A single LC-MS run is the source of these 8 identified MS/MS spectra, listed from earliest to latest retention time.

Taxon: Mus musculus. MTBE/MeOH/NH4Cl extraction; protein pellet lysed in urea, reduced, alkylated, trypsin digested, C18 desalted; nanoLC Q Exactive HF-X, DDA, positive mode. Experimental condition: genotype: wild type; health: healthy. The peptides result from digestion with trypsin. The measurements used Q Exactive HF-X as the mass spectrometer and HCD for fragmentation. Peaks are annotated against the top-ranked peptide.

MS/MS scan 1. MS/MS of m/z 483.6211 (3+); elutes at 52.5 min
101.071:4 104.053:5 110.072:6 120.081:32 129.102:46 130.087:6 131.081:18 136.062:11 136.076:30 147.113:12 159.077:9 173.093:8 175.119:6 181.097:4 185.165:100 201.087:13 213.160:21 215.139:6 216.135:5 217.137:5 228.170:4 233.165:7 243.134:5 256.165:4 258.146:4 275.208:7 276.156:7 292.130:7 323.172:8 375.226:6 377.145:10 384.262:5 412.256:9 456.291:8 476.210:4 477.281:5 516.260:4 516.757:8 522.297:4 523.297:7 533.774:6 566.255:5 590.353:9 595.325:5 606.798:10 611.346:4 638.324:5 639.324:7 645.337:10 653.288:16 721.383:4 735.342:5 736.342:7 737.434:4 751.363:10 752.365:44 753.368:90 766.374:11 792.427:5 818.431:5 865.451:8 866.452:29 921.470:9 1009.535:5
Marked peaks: 129.10 y1-H2O, 120.08 immonium F, 147.11 y1, 590.35 y5, 275.21 y2, 130.09 y1-NH3, 1009.54 y9, 101.07 immonium Q, 228.17 b2, 611.35 y11²⁺
Sequences that fit:
1. VKVISGQFLSDKK, 0.90
Calculated mass: 1447.8399 Da | Bonds covered: 5 of 12

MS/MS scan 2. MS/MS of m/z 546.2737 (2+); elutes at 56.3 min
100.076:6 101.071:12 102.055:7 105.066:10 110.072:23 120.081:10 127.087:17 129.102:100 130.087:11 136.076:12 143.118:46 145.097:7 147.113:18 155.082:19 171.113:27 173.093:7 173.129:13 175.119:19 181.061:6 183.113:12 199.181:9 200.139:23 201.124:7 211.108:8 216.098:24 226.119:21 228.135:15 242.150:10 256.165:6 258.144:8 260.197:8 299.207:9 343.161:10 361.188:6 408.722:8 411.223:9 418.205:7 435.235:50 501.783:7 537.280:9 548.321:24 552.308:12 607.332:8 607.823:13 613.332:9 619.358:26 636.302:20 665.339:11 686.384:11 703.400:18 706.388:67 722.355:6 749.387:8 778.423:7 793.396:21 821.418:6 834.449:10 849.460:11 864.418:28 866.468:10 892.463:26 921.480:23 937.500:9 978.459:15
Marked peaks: 129.10 y1-H2O, 864.42 y7, 200.14 a2, 636.30 y5, 147.11 y1, 228.14 b2, 978.46 y8, 130.09 y1-NH3, 343.16 b3, 749.39 y6, 211.11 b2-NH3, 260.20 y2, 102.06 immonium E
Sequences that fit:
1. LNDLSC[Carbamidomethyl]ELK, 0.99
Calculated mass: 1090.5329 Da | Bonds covered: 6 of 8
Looks chimeric with: AAVAIQSQFR, charge 2, m/z 545.80; its peaks: 175.12 y1, 242.15 b3, 537.28 y4, 665.34 y5, 778.42 y6, 849.46 y7

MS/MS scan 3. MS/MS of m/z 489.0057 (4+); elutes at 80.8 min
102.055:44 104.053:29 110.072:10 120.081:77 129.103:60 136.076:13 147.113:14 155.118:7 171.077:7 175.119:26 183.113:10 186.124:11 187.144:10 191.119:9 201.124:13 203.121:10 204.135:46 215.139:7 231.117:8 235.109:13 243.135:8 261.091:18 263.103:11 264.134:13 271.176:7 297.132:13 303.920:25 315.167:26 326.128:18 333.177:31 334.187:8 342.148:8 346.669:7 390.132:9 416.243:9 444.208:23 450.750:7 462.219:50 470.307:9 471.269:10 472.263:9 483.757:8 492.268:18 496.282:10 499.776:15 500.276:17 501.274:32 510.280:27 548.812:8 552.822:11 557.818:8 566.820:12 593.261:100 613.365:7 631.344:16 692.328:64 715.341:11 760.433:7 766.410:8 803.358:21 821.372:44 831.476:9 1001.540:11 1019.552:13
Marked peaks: 593.26 y5, 120.08 immonium F, 692.33 y6, 129.10 b2²⁺, 462.22 y4, 204.14 y2, 102.06 immonium E, 821.37 y7, 501.27 b9-H2O²⁺, 333.18 y3, 104.05 immonium M, 510.28 b9²⁺, 315.17 y3-H2O, 444.21 y4-H2O, 803.36 y7-H2O, 261.09 ME internal, 631.34 b11²⁺, 147.11 y1, 235.11 DF-CO internal, 1019.55 b9, 297.13 y5²⁺, 566.82 b10²⁺, 186.12 y2-H2O, 263.10 DF internal, 1001.54 b9-H2O, 203.12 VM-CO internal, 187.14 TI-CO internal, 831.48 b7, 390.13 MEE internal, 416.24 b7²⁺, 243.14 IE internal, 557.82 b10-H2O²⁺, 231.12 VM internal, 215.14 TI internal, 450.75 b8-H2O²⁺, 760.43 b6, 346.67 y6²⁺, 613.37 b5
Sequences that fit:
1. KKLQDFASTIEVMEEGK, 0.99
Calculated mass: 1951.9925 Da | Bonds covered: 12 of 16

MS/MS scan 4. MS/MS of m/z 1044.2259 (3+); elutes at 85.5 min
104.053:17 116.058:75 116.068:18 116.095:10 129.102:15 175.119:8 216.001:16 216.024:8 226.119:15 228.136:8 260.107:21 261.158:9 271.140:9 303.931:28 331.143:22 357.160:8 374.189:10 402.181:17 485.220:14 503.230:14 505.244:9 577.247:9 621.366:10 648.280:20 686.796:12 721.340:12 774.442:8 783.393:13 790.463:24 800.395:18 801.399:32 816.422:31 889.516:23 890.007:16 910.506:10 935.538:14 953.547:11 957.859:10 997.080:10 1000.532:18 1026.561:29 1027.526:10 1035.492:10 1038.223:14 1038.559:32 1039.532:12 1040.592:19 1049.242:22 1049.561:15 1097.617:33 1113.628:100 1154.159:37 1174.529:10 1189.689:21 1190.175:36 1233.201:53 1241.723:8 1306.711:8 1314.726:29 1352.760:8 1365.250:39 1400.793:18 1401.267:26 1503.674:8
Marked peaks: 1113.63 y10, 1233.20 y23²⁺, 1365.25 y25²⁺, 1154.16 y21²⁺, 1097.62 y20²⁺, 1038.56 parent-NH3³⁺, 1314.73 y24²⁺, 790.46 y14²⁺, 889.52 y16²⁺, 331.14 b4, 1189.69 y22²⁺, 260.11 b3, 648.28 b7-H2O, 1040.59 y19²⁺, 104.05 immonium M, 402.18 b5, 226.12 PQ internal, 503.23 b6, 1038.22 parent-H2O³⁺, 485.22 b6-H2O, 997.08 y18²⁺, 621.37 y11²⁺, 957.86 y27³⁺, 374.19 a5, 228.14 LN internal, 1241.72 y11, 175.12 y1, 774.44 y7
Sequences that fit:
1. GAMAATYSALNSSKPTPQLKPIESSILAQR, 0.99
Calculated mass: 3129.6492 Da | Bonds covered: 16 of 29

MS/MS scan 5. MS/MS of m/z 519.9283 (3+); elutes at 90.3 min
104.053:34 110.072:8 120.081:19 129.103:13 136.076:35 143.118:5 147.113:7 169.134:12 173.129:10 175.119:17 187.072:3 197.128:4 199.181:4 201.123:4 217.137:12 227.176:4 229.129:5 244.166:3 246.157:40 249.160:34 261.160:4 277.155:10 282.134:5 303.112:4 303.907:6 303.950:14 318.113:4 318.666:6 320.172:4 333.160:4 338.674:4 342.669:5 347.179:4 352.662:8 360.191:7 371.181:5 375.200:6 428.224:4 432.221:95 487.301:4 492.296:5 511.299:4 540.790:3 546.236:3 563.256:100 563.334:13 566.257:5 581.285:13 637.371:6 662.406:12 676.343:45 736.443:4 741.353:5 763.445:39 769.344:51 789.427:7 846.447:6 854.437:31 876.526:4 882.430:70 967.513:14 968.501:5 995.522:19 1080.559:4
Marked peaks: 563.26 y5, 432.22 y4, 882.43 b7, 769.34 b6, 676.34 y6, 246.16 y2, 136.08 immonium Y, 104.05 immonium M, 854.44 a7, 120.08 immonium F, 995.52 b8, 175.12 y1, 967.51 a8, 581.29 b4, 789.43 y7, 375.20 y3, 846.45 y8, 282.13 y5²⁺, 741.35 a6, 229.13 y2-NH3, 320.17 b2, 227.18 LL internal, 199.18 LL-CO internal, 318.11 MGE internal, 303.11 NMG internal, 338.67 y6²⁺, 187.07 GE internal, 546.24 y5-NH3
Sequences that fit:
1. YRFNMGLLMGEAR, 0.99
Calculated mass: 1556.7592 Da | Bonds covered: 10 of 12

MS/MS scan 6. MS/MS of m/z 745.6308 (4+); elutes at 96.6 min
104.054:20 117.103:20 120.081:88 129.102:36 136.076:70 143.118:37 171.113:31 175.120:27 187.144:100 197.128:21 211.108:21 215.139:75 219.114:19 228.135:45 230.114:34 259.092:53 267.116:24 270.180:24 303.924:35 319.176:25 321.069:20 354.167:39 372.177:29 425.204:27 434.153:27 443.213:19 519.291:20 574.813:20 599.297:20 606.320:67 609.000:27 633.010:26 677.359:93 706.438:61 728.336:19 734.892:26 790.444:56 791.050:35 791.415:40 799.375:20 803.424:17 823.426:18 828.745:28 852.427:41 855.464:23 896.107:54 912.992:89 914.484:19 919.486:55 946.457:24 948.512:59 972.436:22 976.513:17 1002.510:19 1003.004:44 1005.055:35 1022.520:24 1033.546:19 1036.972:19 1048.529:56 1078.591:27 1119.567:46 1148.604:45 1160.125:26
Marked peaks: 912.99 y16²⁺, 120.08 immonium F, 136.08 immonium Y, 948.51 y17²⁺, 1148.60 y9, 228.14 b2, 1005.06 y18²⁺, 609.00 y16³⁺, 1078.59 y19²⁺, 434.15 C[Carbamidomethyl]C[Carbamidomethyl]L internal, 175.12 y1, 1160.13 y20²⁺, 855.46 y15-H2O²⁺, 211.11 b2-NH3, 574.81 y9²⁺, 104.05 immonium M, 1033.55 y8-H2O
Sequences that fit:
1. VQC[Carbamidomethyl]C[Carbamidomethyl]LYFIAPSGHGLKPLDIEFMKR, 0.90
Calculated mass: 2978.4969 Da | Bonds covered: 8 of 24
Looks chimeric with: EELAEELASSLSGR, charge 2, m/z 745.87; its peaks: 259.09 b2, 319.18 y3, 372.18 b3, 443.21 b4, 519.29 y5, 606.32 y6, 677.36 y7, 790.44 y8, 919.49 y9, 1048.53 y10, 1119.57 y11

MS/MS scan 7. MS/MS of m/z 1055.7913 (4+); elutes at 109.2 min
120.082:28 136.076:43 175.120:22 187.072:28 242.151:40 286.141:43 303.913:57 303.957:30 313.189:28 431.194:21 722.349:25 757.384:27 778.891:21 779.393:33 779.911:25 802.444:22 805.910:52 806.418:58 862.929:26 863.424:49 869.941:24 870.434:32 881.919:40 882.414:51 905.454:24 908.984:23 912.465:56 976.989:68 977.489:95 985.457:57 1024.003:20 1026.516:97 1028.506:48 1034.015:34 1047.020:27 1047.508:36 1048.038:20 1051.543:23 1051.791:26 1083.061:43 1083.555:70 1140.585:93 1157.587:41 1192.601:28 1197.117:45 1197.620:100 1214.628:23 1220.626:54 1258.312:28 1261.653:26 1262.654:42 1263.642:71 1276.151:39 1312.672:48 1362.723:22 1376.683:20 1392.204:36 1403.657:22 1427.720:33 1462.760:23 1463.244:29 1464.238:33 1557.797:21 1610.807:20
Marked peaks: 1197.62 y22²⁺ M+1, 1026.52 y19²⁺, 977.49 y18²⁺ M+1, 1140.59 y21²⁺, 1263.64 y12, 1083.56 y20²⁺ M+1, 976.99 y18²⁺, 806.42 y15²⁺ M+1, 912.47 y17²⁺, 805.91 y15²⁺, 863.42 y16²⁺ M+1, 1028.51 b19²⁺, 1197.12 y22²⁺, 286.14 b3, 136.08 immonium Y, 1083.06 y20²⁺, 1276.15 y24²⁺, 779.39 b14²⁺ M+1, 870.43 b16-NH3²⁺, 1192.60 y11, 187.07 b2, 757.38 y14²⁺, 1051.79 parent-NH3⁴⁺ M+1, 862.93 y16²⁺, 722.35 b13²⁺, 905.45 b17-H2O²⁺, 869.94 b16-H2O²⁺, 1051.54 parent-NH3⁴⁺, 175.12 y1, 778.89 b14²⁺, 431.19 b4-H2O, 1610.81 y15, 1376.68 y13
Sequences that fit:
1. EGVYITEEIHNTGLLSALDLVEVNPHLATSEEEAKATAR, 0.90
Calculated mass: 4219.1285 Da | Bonds covered: 18 of 38

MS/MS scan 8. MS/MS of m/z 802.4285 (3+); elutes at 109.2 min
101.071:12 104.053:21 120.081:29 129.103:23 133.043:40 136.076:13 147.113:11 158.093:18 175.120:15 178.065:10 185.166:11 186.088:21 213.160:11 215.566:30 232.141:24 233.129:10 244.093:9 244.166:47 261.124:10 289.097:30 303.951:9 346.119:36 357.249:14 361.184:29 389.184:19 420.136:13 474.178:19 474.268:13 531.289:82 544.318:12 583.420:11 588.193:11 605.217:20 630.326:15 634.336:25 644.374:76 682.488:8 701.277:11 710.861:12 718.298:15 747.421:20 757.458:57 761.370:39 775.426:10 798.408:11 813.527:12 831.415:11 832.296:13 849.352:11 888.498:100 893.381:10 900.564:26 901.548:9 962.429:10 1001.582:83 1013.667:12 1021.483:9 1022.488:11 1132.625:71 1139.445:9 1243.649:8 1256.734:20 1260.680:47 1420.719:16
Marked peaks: 244.17 y2, 133.04 a1, 761.37 b6, 900.56 y8, 129.10 y1-H2O, 104.05 immonium M, 186.09 b3-NH3²⁺, 1256.73 y12, 389.18 PYQ internal, 630.33 b5, 357.25 y3, 136.08 immonium Y, 101.07 immonium Q, 813.53 y7, 1022.49 b8 M+1, 147.11 y1, 583.42 y5, 1021.48 b8, 244.09 GGE internal, 682.49 y6
Sequences that fit:
1. C[Carbamidomethyl]KVLEMPYQGGELSMVILLPK, 0.99
Calculated mass: 2404.2568 Da | Bonds covered: 11 of 20